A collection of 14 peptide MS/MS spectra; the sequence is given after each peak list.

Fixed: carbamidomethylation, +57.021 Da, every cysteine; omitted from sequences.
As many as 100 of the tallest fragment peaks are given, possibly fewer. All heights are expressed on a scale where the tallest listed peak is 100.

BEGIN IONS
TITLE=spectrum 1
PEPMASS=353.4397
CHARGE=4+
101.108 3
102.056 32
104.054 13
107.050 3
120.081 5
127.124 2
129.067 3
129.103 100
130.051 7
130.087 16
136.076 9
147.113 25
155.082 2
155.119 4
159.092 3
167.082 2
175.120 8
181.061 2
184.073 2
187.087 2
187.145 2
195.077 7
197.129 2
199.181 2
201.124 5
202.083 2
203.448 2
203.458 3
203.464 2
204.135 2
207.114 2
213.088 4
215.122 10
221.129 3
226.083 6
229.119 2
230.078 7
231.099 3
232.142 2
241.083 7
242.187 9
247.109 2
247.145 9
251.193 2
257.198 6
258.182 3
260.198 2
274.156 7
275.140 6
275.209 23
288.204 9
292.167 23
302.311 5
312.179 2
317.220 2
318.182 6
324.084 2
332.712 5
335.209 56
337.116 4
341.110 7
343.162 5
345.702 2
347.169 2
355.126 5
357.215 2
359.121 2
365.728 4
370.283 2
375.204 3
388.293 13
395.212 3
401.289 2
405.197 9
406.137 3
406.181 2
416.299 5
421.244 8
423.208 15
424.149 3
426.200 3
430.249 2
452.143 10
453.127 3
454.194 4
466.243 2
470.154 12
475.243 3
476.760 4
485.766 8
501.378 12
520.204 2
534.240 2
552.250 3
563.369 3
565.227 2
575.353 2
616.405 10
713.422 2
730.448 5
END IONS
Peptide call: KYMEENDLLKK
Match confidence: very high, 99%
Calculated mass: 1409.7225 Da; Precursor error: +5.1 ppm
Fragment assignments: y1 at 147.11; y2 at 275.21; y3 at 388.29; y4 at 501.38; y4++ at 251.19; y5 at 616.41; y6 at 730.45; y6++ at 365.73; y7++ at 430.25; b2 at 292.17; b3 at 423.21; b4 at 552.25; y1-H2O at 129.10; y1-NH3 at 130.09; y2-H2O at 257.20; y2-NH3 at 258.18; y3-H2O at 370.28; y6-NH3 at 713.42; y6-NH3++ at 357.22; y7-H2O++ at 421.24; y8-H2O++ at 485.77; b2-H2O at 274.16; b2-NH3 at 275.14; b3-H2O at 405.20; b3-NH3 at 406.18; b4-H2O at 534.24; a1 at 101.11; a3 at 395.21; int END-H2O at 341.11; int NDL at 343.16; int END at 359.12; Imm-E at 102.06; Imm-M at 104.05; Imm-Y at 136.08

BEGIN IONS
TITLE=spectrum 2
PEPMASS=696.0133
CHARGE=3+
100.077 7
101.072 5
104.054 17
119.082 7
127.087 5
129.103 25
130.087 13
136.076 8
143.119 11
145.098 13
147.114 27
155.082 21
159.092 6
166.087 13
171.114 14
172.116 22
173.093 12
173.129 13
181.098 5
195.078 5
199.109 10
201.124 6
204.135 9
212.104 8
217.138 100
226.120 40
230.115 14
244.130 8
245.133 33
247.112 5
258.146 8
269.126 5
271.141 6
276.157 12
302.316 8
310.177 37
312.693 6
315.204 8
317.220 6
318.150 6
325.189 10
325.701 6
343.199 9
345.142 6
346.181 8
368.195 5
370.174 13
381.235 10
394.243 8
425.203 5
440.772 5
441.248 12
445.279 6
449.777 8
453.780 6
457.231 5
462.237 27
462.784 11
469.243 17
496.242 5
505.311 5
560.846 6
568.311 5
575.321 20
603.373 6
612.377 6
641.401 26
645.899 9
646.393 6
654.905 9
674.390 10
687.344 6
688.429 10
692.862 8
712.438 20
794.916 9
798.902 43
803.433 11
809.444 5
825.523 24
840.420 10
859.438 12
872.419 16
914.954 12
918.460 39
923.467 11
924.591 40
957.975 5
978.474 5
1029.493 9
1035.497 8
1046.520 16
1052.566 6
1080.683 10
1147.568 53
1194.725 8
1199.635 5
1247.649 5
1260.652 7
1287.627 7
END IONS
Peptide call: ATAVM(+15.99)PDGQFKDISLADYK
Match confidence: very high, 99%
Calculated mass: 2085.0089 Da; Precursor error: +4.4 ppm
Fragment assignments: y1 at 147.11; y2 at 310.18; y3 at 425.20; y4 at 496.24; y7 at 809.44; y9 at 1052.57; y10 at 1199.64; y12++ at 692.86; y14++ at 798.90; y15++ at 872.42; b2 at 173.09; b3 at 244.13; b4 at 343.20; y1-H2O at 129.10; y1-NH3 at 130.09; y15-CH4SO++ at 840.42; b2-H2O at 155.08; b3-H2O at 226.12; b4-H2O at 325.19; a2 at 145.10; a4 at 315.20; int AVM(+15.99) at 318.15; Imm-Q at 101.07; Imm-M at 104.05; Imm-Y at 136.08

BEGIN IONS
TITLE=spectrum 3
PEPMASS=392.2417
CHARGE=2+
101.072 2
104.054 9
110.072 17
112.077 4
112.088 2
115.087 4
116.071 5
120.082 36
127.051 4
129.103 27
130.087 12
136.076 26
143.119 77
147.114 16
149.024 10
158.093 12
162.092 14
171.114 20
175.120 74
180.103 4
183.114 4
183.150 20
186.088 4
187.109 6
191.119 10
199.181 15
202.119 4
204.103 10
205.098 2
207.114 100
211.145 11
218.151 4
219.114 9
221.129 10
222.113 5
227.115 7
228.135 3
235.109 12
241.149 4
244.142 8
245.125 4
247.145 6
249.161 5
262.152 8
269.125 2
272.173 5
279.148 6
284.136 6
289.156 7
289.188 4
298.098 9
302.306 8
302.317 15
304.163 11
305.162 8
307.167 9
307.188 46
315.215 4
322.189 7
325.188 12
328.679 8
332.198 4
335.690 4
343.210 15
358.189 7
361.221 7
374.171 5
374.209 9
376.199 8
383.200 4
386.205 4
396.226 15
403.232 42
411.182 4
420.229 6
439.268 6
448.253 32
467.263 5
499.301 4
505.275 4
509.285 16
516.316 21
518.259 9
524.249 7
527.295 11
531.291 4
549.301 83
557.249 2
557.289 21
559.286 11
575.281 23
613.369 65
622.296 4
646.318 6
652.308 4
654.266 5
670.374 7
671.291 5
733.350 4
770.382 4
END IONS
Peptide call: AVPLNAAK
Match confidence: very high, 99%
Calculated mass: 782.4650 Da; Precursor error: +4.9 ppm
Fragment assignments: y1 at 147.11; y2 at 218.15; y3 at 289.19; y4 at 403.23; y4++ at 202.12; y5 at 516.32; y6 at 613.37; y6++ at 307.19; b2 at 171.11; y1-H2O at 129.10; y1-NH3 at 130.09; y4-NH3 at 386.21; b6-NH3 at 549.30; a2 at 143.12; int PLN at 325.19; int PLNA at 396.23; int PLNAA at 467.26

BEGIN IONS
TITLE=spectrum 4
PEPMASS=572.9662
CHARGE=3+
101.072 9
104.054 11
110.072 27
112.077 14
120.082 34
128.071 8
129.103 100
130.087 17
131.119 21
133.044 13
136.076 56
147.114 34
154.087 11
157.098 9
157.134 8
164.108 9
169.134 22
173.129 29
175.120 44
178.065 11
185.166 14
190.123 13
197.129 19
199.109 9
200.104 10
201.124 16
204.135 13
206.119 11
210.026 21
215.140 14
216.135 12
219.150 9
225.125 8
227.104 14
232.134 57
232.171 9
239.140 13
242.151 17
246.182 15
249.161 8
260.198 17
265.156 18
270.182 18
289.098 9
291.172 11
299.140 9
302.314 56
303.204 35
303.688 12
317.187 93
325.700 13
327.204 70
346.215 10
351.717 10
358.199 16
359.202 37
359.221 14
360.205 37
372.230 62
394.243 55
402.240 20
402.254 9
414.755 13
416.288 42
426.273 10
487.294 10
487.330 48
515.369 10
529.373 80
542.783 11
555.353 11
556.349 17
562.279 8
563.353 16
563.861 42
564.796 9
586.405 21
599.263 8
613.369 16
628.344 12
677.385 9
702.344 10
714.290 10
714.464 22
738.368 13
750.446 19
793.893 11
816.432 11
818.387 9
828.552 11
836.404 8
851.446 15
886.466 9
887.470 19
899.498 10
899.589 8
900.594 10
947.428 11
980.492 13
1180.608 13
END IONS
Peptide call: IQTGHSLEGCFQVIK
Match confidence: high, 90%
Calculated mass: 1715.8665 Da; Precursor error: +6.0 ppm
Fragment assignments: y1 at 147.11; y2 at 260.20; y4 at 487.33; y7 at 851.45; y8 at 980.49; y10 at 1180.61; y13++ at 738.37; b2 at 242.15; y1-H2O at 129.10; y1-NH3 at 130.09; y14-NH3++ at 793.89; b2-NH3 at 225.13; Imm-Q at 101.07; Imm-H at 110.07; Imm-F at 120.08; Imm-C(cam) at 133.04

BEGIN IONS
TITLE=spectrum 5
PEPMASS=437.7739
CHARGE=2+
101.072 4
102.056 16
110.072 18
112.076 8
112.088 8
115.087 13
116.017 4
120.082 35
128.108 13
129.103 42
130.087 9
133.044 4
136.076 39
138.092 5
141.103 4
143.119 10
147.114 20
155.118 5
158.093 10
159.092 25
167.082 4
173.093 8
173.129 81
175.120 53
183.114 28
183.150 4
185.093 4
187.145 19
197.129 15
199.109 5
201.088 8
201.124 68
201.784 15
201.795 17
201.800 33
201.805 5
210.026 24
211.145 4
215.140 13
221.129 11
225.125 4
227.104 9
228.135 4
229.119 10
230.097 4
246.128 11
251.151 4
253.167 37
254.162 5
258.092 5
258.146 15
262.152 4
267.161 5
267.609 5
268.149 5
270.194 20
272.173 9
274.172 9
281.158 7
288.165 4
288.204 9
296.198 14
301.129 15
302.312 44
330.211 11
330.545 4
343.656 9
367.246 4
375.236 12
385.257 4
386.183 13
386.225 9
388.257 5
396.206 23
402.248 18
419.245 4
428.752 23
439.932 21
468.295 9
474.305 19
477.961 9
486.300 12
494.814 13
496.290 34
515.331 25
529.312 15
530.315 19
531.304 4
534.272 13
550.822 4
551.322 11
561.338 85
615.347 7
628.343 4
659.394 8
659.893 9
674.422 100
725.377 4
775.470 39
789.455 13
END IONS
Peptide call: VTLSVLSR
Match confidence: very high, 99%
Calculated mass: 873.5284 Da; Precursor error: +5.6 ppm
Fragment assignments: y1 at 175.12; y2 at 262.15; y3 at 375.24; y4 at 474.31; y5 at 561.34; y6 at 674.42; y7 at 775.47; b2 at 201.12; y1-NH3 at 158.09; b2-H2O at 183.11; b3-H2O at 296.20; a2 at 173.13; Imm-R-NH3 at 112.09

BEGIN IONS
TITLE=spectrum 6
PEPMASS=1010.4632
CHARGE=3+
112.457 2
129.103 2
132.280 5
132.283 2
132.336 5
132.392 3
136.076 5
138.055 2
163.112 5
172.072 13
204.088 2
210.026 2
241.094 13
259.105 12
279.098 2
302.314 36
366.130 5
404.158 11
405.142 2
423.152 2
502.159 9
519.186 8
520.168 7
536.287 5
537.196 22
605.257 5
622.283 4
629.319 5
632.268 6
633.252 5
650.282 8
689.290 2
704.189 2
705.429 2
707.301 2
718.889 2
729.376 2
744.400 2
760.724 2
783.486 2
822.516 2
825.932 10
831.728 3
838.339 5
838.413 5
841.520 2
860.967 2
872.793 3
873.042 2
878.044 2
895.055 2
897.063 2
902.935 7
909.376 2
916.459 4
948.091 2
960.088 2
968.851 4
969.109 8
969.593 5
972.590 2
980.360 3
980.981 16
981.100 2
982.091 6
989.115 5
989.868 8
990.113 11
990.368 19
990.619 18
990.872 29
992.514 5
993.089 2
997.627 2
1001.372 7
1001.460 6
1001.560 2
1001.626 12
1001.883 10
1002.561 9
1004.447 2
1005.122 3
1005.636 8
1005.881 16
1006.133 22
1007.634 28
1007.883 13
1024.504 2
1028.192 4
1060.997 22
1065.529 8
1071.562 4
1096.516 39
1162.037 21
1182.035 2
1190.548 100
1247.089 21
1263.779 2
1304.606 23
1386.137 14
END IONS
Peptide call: NGSYDIGMACGVESMSLADRGNPGNITSR
Match confidence: very high, 99%
Calculated mass: 3028.3437 Da; Precursor error: +7.9 ppm
Fragment assignments: y7 at 744.40; y10 at 1071.56; y10++ at 536.29; y12++ at 629.32; y14++ at 729.38; y16++ at 838.41; y17++ at 902.94; y19++ at 980.98; y20++ at 1061.00; y21++ at 1096.52; y22++ at 1162.04; y23++ at 1190.55; y24++ at 1247.09; y25++ at 1304.61; y26++ at 1386.14; b2 at 172.07; b3 at 259.11; b5 at 537.20; b6 at 650.28; b7 at 707.30; b8 at 838.34; b9 at 909.38; y23-NH3++ at 1182.04; b3-H2O at 241.09; b4-H2O at 404.16; b4-NH3 at 405.14; b5-H2O at 519.19; b5-NH3 at 520.17; b6-H2O at 632.27; b6-NH3 at 633.25; b7-H2O at 689.29; a6 at 622.28; p-H2O+++ at 1004.45; int YD at 279.10; int SYD at 366.13; int GSYD at 423.15; Imm-Y at 136.08

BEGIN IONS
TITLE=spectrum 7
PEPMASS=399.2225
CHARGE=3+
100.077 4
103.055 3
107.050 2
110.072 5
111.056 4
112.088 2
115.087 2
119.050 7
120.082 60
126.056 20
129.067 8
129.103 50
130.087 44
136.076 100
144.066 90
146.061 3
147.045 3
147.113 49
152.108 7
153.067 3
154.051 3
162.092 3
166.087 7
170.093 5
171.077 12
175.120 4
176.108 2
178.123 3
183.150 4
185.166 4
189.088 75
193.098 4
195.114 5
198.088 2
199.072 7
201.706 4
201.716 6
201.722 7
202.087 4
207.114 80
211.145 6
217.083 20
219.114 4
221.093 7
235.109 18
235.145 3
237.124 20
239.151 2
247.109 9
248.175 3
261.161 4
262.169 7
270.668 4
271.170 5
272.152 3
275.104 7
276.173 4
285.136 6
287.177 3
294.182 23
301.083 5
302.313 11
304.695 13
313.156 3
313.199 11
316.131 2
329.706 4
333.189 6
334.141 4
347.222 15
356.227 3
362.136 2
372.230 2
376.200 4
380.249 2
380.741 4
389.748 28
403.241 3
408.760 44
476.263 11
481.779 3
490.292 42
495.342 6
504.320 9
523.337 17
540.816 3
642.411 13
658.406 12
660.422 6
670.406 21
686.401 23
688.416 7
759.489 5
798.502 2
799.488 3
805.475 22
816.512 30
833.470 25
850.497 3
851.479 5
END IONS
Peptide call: DTYGVRPLFK
Match confidence: very high, 99%
Calculated mass: 1194.6397 Da; Precursor error: +5.0 ppm
Fragment assignments: y1 at 147.11; y2 at 294.18; y4 at 504.32; y5 at 660.42; y6 at 759.49; y6++ at 380.25; y7 at 816.51; y7++ at 408.76; y8++ at 490.29; y9++ at 540.82; b2 at 217.08; y1-H2O at 129.10; y1-NH3 at 130.09; y2-H2O at 276.17; y7-NH3 at 799.49; y8-NH3++ at 481.78; b2-H2O at 199.07; b3-H2O at 362.14; a2 at 189.09; int PL-CO at 183.15; int YG-CO at 193.10; int PL at 211.15; int YG at 221.09; int LF at 261.16; int GVR at 313.20; int YGVR at 476.26; Imm-R-NH3 at 112.09; Imm-F at 120.08; Imm-Y at 136.08

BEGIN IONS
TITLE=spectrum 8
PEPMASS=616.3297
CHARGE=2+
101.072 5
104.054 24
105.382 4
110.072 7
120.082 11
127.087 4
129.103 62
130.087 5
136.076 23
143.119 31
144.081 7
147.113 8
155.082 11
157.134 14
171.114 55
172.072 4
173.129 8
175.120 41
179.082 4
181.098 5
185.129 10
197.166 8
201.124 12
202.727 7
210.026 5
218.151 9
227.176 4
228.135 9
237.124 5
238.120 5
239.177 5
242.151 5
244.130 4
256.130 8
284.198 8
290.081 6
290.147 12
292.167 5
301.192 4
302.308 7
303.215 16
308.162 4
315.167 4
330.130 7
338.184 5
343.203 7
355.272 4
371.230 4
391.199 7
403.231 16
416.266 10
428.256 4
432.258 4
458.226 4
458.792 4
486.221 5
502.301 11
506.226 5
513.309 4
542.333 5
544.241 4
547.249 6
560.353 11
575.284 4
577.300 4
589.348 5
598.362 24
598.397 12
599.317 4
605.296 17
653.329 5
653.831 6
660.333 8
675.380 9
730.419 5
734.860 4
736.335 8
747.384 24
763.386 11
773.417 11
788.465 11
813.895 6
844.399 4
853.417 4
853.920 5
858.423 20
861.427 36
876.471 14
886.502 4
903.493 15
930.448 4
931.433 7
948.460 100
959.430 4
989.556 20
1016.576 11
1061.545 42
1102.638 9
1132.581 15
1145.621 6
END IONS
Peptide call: VALSNMNVIDR
Match confidence: very high, 99%
Calculated mass: 1230.6391 Da; Precursor error: +4.7 ppm
Fragment assignments: y1 at 175.12; y2 at 290.15; y3 at 403.23; y4 at 502.30; y6 at 747.38; y7 at 861.43; y8 at 948.46; y9 at 1061.55; y10 at 1132.58; b2 at 171.11; b3 at 284.20; b4 at 371.23; y5-NH3 at 599.32; y7-NH3 at 844.40; y8-H2O at 930.45; y8-NH3 at 931.43; a2 at 143.12; int LSN at 315.17; Imm-M at 104.05

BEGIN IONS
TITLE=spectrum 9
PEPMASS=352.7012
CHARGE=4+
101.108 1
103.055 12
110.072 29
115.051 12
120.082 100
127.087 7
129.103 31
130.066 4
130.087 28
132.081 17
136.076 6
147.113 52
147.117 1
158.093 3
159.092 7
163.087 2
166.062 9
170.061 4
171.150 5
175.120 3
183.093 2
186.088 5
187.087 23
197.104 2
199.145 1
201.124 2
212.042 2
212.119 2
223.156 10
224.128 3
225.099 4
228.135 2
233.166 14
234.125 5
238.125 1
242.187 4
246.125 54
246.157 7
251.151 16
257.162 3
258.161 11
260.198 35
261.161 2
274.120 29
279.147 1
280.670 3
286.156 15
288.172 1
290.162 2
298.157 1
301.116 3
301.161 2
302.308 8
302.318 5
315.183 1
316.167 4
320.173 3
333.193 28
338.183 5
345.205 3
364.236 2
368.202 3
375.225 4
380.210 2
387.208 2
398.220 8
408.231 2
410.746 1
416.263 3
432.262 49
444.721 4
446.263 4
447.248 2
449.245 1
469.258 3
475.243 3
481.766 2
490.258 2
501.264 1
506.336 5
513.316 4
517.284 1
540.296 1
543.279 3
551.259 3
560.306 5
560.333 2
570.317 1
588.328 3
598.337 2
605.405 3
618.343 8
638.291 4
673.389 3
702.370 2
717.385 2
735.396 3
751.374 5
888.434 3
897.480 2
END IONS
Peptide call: FIHISHLNADIK
Match confidence: very high, 99%
Calculated mass: 1406.7670 Da; Precursor error: +6.1 ppm
Fragment assignments: y1 at 147.11; y2 at 260.20; y3 at 375.23; y4 at 446.26; y5 at 560.31; y6 at 673.39; y8 at 897.48; y8++ at 449.25; b2 at 261.16; b3 at 398.22; b5 at 598.34; b6 at 735.40; b6++ at 368.20; b8++ at 481.77; b9++ at 517.28; y1-H2O at 129.10; y1-NH3 at 130.09; y2-H2O at 242.19; y5-NH3 at 543.28; b3-H2O at 380.21; b6-H2O at 717.39; a2 at 233.17; int NAD at 301.12; int HIS-H2O at 320.17; int HIS at 338.18; int IHI at 364.24; int HISH at 475.24; Imm-K at 101.11; Imm-H at 110.07; Imm-F at 120.08

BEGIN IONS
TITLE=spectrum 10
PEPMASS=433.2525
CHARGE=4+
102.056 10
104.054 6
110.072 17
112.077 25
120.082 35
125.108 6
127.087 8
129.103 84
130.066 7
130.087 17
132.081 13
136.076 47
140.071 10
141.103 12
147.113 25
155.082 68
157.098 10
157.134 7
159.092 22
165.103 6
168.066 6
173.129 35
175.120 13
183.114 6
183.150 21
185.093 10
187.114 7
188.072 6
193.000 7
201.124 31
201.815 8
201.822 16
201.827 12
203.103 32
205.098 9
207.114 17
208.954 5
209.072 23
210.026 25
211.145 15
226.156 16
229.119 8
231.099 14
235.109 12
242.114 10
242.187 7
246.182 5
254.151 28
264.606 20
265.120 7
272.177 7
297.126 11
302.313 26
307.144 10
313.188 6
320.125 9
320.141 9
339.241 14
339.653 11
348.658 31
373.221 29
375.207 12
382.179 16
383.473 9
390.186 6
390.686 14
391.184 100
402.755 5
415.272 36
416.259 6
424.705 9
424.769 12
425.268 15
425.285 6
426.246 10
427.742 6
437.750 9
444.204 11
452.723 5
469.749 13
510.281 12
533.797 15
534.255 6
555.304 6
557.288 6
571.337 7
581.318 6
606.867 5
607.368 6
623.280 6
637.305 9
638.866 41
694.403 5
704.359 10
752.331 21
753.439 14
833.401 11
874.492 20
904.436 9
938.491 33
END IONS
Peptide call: LSPGVPLKPM(+15.99)LAHPTR
Match confidence: very high, 99%
Calculated mass: 1728.9709 Da; Precursor error: +5.8 ppm
Fragment assignments: y1 at 175.12; y3 at 373.22; y3++ at 187.11; y4 at 510.28; y5 at 581.32; y6 at 694.40; y8 at 938.49; y8++ at 469.75; y9++ at 533.80; y11++ at 638.87; y11+++ at 426.25; b2 at 201.12; y8-CH4SO at 874.49; y8-CH4SO++ at 437.75; y11-CH4SO++ at 606.87; b2-H2O at 183.11; a2 at 173.13; Imm-M at 104.05; Imm-H at 110.07; y11-CH4SO++ isotope at 607.37

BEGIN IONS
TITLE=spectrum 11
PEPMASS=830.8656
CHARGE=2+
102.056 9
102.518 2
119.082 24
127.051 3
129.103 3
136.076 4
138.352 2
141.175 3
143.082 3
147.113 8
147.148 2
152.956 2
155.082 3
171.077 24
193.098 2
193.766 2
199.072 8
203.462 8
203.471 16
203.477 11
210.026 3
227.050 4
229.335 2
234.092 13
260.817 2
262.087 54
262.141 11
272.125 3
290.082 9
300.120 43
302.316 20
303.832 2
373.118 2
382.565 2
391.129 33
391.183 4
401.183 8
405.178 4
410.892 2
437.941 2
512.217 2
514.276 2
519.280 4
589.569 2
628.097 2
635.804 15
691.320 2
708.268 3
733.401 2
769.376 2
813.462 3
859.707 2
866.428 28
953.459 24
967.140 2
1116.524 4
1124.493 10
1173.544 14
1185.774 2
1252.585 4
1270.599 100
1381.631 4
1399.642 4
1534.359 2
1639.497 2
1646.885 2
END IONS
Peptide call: TCEPGYSPSYKEDK
Match confidence: very high, 99%
Calculated mass: 1659.7087 Da; Precursor error: +4.8 ppm
Fragment assignments: y1 at 147.11; y2 at 262.14; y3 at 391.18; y4 at 519.28; y6 at 769.38; y7 at 866.43; y8 at 953.46; y9 at 1116.52; y10 at 1173.54; y11 at 1270.60; y11++ at 635.80; y12 at 1399.64; b2 at 262.09; b3 at 391.13; b6 at 708.27; y1-H2O at 129.10; y11-H2O at 1252.59; y12-H2O at 1381.63; y12-H2O++ at 691.32; b3-H2O at 373.12; a2 at 234.09; int PG at 155.08; int SPS at 272.13; int CE at 290.08; int PGYS at 405.18; Imm-E at 102.06; Imm-Y at 136.08

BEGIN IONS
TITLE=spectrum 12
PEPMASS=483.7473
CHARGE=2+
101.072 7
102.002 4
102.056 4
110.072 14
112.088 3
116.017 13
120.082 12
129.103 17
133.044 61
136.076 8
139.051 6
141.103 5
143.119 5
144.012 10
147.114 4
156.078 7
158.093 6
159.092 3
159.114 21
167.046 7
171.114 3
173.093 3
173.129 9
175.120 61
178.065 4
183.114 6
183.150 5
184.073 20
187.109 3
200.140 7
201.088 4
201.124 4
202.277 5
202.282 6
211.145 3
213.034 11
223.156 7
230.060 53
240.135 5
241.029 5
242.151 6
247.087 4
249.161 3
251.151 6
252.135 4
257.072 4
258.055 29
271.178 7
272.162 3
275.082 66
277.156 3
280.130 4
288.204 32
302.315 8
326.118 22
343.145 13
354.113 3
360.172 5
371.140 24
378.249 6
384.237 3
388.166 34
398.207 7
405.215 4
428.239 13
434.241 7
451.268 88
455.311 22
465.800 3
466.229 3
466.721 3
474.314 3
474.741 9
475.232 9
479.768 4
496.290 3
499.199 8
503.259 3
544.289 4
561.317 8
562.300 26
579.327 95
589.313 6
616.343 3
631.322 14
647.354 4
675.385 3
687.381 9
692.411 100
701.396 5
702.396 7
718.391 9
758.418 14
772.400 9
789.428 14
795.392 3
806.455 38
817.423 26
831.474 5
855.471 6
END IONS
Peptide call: CNLQYLR
Match confidence: very high, 99%
Calculated mass: 965.4753 Da; Precursor error: +4.9 ppm
Fragment assignments: y1 at 175.12; y2 at 288.20; y3 at 451.27; y4 at 579.33; y5 at 692.41; y6 at 806.46; b2 at 275.08; b3 at 388.17; y1-NH3 at 158.09; y2-NH3 at 271.18; y3-NH3 at 434.24; y4-H2O at 561.32; y4-NH3 at 562.30; y5-NH3 at 675.39; y6-NH3 at 789.43; b2-H2O at 257.07; b2-NH3 at 258.06; b3-NH3 at 371.14; b4-NH3 at 499.20; a1 at 133.04; a2 at 247.09; a3 at 360.17; p-H2O++ at 474.74; p-NH3++ at 475.23; int LQ at 242.15; int YL-CO at 249.16; int YL at 277.16; int LQY at 405.22; Imm-Q at 101.07; Imm-R-NH3 at 112.09; Imm-Y at 136.08

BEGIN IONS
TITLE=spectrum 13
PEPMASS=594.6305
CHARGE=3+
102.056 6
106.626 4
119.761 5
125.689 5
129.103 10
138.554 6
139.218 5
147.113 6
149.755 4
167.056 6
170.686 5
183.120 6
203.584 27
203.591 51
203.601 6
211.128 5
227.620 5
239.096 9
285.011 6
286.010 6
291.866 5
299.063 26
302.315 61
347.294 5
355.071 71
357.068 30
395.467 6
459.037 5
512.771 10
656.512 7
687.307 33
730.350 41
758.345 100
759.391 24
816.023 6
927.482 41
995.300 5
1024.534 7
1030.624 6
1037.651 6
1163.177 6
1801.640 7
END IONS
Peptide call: REAGSEGAPPAPEEEKK
Match confidence: high, 90%
Calculated mass: 1780.8592 Da; Precursor error: +5.9 ppm
Fragment assignments: y1 at 147.11; y6 at 759.39; y8 at 927.48; y9 at 1024.53; y9++ at 512.77; b7 at 687.31; b8 at 758.35; y1-H2O at 129.10; a8 at 730.35; Imm-E at 102.06

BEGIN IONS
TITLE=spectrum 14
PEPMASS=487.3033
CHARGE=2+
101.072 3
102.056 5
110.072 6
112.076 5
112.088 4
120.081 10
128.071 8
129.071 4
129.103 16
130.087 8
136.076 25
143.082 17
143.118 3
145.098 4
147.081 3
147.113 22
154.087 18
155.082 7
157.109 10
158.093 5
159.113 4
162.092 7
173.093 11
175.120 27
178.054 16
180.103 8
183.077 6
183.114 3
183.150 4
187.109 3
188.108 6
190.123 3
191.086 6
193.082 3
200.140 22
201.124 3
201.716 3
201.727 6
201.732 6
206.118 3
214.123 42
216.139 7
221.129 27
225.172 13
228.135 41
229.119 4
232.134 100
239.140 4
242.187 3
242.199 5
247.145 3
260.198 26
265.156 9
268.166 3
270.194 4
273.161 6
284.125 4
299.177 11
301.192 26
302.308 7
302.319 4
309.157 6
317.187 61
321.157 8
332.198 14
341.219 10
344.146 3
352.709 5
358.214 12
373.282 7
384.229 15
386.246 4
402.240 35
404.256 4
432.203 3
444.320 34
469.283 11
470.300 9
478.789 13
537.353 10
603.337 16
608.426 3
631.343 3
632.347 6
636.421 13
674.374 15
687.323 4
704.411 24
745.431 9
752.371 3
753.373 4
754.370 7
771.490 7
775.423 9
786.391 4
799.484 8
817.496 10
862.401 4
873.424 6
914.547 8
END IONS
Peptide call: RIPAVVYR
Match confidence: high, 90%
Calculated mass: 972.5869 Da; Precursor error: +5.3 ppm
Fragment assignments: y1 at 175.12; y6 at 704.41; y6++ at 352.71; y7 at 817.50; b2 at 270.19; b5 at 537.35; b6 at 636.42; b7 at 799.48; y1-H2O at 157.11; y1-NH3 at 158.09; y2-NH3 at 321.16; a2 at 242.20; a6 at 608.43; a7 at 771.49; p-NH3++ at 478.79; Imm-R-NH3 at 112.09; Imm-Y at 136.08

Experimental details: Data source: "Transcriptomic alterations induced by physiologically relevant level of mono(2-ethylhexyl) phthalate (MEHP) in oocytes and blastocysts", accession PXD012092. Biological source: Bos taurus. Protease for the digest: trypsin. Data acquired on Q Exactive.